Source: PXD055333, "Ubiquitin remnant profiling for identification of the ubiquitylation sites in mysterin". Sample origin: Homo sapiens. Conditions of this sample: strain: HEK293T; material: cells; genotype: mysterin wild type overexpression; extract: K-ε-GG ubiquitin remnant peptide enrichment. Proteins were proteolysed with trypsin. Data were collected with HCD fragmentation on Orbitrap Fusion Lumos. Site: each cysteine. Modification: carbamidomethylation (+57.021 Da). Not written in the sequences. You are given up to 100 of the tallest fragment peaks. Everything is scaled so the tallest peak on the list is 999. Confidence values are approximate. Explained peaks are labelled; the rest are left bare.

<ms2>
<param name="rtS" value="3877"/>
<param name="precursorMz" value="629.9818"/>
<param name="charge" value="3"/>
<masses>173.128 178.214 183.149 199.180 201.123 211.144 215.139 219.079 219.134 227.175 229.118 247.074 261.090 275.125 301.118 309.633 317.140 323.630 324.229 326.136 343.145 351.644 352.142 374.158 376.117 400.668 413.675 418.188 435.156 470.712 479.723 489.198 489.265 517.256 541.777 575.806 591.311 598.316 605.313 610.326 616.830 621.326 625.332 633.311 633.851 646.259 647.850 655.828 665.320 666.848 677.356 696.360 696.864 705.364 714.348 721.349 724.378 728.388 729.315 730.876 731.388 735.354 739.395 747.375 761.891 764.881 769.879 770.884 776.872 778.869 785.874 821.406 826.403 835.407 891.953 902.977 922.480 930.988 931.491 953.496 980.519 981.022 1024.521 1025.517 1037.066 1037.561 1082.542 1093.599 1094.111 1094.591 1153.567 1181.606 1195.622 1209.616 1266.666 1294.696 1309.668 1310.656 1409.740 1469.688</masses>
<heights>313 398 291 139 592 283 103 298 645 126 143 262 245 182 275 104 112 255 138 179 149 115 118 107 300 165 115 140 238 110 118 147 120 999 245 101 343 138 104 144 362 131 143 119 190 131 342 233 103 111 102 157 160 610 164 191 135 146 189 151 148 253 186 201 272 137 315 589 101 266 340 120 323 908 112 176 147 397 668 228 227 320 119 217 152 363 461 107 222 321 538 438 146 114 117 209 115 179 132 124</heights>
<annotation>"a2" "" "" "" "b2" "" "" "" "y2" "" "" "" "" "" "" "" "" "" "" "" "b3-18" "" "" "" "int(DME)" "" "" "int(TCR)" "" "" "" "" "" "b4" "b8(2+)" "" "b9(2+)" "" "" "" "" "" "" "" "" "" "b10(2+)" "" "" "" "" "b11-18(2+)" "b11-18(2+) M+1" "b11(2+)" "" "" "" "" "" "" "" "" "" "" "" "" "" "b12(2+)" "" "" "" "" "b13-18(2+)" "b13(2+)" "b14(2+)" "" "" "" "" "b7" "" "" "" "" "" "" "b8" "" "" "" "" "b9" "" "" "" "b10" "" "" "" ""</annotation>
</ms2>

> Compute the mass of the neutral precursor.
Taking the proton mass 1.00728 off the m/z and then multiplying by 3 gives 1886.924 Da.

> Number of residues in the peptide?
15 residues long.

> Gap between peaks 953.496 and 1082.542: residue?
A gap of 129.046 fits glutamate (E), residue mass 129.043.

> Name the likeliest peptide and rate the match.
VTCRPPK(+114.04)EVIDMELS (0.99)

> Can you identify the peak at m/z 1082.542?
You are looking at b8 at m/z 1082.542, which corresponds to the first 8 residues (VTCRPPKE), charge 1+.

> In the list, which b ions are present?
b2, b4, b7, b8, b9, b10, b11, b12, b13 and b14.